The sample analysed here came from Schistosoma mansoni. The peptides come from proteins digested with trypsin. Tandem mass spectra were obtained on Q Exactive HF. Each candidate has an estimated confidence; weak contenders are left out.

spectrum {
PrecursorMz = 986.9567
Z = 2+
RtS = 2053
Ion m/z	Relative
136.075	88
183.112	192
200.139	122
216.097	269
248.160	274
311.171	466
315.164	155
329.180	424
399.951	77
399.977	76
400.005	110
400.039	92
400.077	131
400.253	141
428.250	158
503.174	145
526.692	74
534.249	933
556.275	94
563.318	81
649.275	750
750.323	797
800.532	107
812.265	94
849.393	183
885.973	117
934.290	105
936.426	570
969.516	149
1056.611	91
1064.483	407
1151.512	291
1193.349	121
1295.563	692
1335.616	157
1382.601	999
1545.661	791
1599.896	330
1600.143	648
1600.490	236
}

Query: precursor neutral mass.
Multiplying (m/z − 1.00728) by 2 gives a neutral mass of 1971.899 Da.

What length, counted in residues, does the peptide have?
The peptide has 20 residues.

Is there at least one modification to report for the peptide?
Yes, the following: deamidation on N15.

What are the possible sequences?
1) LSQVYSGSSGASVTN(deam)GNDTK (prob. 0.99)

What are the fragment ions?
* 136.08 = Y immonium
* 183.11 = b2-H2O
* 216.10 = int(SQ)
* 248.16 = y2
* 311.17 = b3-H2O
* 315.16 = int(SQV)
* 329.18 = b3
* 400.25 = a4
* 428.25 = b4
* 534.25 = y5
* 649.28 = y6
* 750.32 = y7
* 849.39 = y8
* 936.43 = y9
* 1064.48 = y11
* 1151.51 = y12
* 1295.56 = y14
* 1382.60 = y15
* 1545.66 = y16

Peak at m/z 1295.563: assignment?
The peak at m/z 1295.563 belongs to y14, i.e. the last 14 residues (GSSGASVTNGNDTK), charge 1+.

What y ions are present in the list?
y2, y5, y6, y7, y8, y9, y11, y12, y14, y15 and y16.

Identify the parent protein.
Methionine--tRNA ligase, cytoplasmic (A0A3Q0KET6), residues 608 to 627.